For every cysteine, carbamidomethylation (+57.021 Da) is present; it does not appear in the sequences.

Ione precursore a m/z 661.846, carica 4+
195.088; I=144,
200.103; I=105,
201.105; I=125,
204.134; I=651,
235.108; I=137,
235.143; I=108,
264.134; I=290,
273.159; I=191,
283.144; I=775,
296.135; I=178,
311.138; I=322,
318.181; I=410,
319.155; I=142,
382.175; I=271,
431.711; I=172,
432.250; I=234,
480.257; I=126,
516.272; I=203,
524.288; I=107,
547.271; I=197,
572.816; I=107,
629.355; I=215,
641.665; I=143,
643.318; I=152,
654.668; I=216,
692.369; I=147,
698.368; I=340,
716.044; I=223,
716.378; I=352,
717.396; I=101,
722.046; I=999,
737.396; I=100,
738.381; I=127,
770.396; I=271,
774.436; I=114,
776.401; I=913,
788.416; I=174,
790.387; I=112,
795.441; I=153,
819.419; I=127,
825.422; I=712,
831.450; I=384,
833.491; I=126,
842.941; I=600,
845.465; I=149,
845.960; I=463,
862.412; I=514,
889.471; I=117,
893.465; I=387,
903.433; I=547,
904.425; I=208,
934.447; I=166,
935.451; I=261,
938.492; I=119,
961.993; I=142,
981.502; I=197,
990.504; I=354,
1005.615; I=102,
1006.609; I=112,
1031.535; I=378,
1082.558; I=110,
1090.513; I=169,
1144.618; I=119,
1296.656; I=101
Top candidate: GLFYAIGHTPNTDLLKDQIDLDGK (99%)
Mods: none
Matched intensity: 62%
Bond coverage: 17 of 23
Measured neutral mass: 2643.355 Da
Order not shown by the fragments: G1-L2, P10-N11, T12-D13, Q18-I19, L21-D22, G23-K24
Labelled peaks:
- 195.088: int(GH)
- 204.134: y2
- 235.108: int(YA)
- 283.144: int(FY-CO)
- 296.135: int(GHT)
- 311.138: int(FY)
- 318.181: b3
- 382.175: int(FYA)
- 516.272: y9 2+
- 547.271: y5
- 572.816: y10 2+
- 629.355: y11 2+
- 641.665: y17 3+
- 698.368: y19 3+
- 722.046: y20 3+
- 737.396: y13 2+
- 738.381: b20 3+
- 770.396: y7-H2O
- 776.401: y21 3+
- 788.416: y7
- 825.422: y22 3+
- 842.941: y15 2+
- 893.465: y16 2+
- 903.433: y8
- 961.993: y17 2+
- 981.502: y18-H2O 2+
- 990.504: y18 2+
- 1031.535: y9
- 1082.558: y20 2+
- 1144.618: y10

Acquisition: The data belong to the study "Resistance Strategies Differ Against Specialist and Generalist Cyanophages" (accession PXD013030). Experimental condition: organism: Synechococcus; treatment: uninfected. Protease: trypsin. Recorded with HCD fragmentation (instrument: Q Exactive).